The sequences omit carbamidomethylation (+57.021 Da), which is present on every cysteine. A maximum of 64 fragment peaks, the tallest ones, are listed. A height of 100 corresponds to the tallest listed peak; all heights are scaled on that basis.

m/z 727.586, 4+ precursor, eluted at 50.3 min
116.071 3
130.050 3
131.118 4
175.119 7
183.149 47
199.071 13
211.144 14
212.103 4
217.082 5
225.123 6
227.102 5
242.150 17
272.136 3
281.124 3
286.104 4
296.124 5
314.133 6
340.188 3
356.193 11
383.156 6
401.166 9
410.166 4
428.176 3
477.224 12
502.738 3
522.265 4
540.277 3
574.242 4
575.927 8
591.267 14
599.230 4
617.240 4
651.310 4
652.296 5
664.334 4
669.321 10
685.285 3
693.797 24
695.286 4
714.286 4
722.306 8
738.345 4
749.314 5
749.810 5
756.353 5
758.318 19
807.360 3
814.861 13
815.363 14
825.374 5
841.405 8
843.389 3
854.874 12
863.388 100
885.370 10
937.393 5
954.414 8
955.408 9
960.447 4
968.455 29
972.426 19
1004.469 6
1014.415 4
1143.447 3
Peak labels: {"y1+": 175.119, "y4+": 477.224, "y5+": 591.267, "y6+": 722.306, "y7+": 885.370, "y8+": 1014.415, "y9+": 1143.447, "y11++": 693.797, "y12++": 758.318, "y13++": 814.861, "y14++": 863.388, "y14+++": 575.927, "y16++": 968.455, "b2+": 242.150, "b3+": 356.193, "b5+": 540.277, "b6+": 669.321, "b7+": 756.353, "b8+": 843.389, "b9+": 972.426, "y2-NH3+": 272.136, "y5-NH3+": 574.242, "y11-NH3++": 685.285, "y12-H2O++": 749.314, "y12-NH3++": 749.810, "y14-NH3++": 854.874, "b2-NH3+": 225.123, "b5-H2O+": 522.265, "b6-H2O+": 651.310, "b6-NH3+": 652.296, "b7-H2O+": 738.345, "b8-H2O+": 825.374, "b9-H2O+": 954.414, "b9-NH3+": 955.408, "internal-PI-CO": 183.149, "internal-SE-H2O": 199.071, "internal-PI": 211.144, "internal-NP": 212.103, "internal-SE": 217.082, "internal-EP": 227.102, "internal-PSE-H2O": 296.124, "internal-PSE": 314.133, "internal-EPI": 340.188, "internal-PSES": 401.166, "internal-NPSE": 428.176, "internal-PSESSE": 617.240, "y13++ isotope": 815.363}
Peptide call: LQNPSESSEPIPLESREEYMNGMNR
Confidence in the match: secure, 99%
Modified residues: none | Elemental formula: C120H191N35O45S2 | Calculated mass: 2906.3175 Da | Cleavages seen: 18 of 24 | Source protein: Alpha-S1-casein (CSN1S1, P47710) | Precursor neutral mass: 2906.315 Da | Stretches of unproven order: L1-Q2, P4-S5, P10-I11, S15-R16, G22-N24

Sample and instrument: The sample material stems from Homo sapiens. Proteins were cut into peptides with trypsin. MS/MS fragmentation: HCD.